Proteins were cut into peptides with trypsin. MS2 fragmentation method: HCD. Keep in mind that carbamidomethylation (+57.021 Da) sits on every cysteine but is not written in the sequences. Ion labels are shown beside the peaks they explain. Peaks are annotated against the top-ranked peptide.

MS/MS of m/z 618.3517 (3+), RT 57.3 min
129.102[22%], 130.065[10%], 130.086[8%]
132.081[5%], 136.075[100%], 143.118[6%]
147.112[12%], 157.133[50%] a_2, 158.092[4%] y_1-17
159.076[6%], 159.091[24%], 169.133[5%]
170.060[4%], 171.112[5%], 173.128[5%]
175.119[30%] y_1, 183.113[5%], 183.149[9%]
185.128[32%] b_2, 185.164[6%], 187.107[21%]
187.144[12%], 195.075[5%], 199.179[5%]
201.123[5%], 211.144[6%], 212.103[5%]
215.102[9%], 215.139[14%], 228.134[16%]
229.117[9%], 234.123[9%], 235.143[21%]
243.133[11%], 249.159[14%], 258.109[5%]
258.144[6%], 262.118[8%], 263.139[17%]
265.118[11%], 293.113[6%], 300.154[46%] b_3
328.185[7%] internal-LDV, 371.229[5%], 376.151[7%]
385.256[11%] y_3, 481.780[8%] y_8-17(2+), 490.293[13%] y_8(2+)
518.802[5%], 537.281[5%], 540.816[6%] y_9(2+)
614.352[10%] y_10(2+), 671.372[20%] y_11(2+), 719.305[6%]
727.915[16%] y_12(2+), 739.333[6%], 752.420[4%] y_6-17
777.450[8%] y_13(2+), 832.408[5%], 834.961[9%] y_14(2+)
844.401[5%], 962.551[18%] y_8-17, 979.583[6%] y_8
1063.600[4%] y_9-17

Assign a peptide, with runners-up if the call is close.
1. ALDVLNFTPLNNRPIR, 0.99

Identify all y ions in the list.
y1, y3, y8, y9, y10, y11, y12, y13 and y14.

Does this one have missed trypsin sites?
Zero missed sites.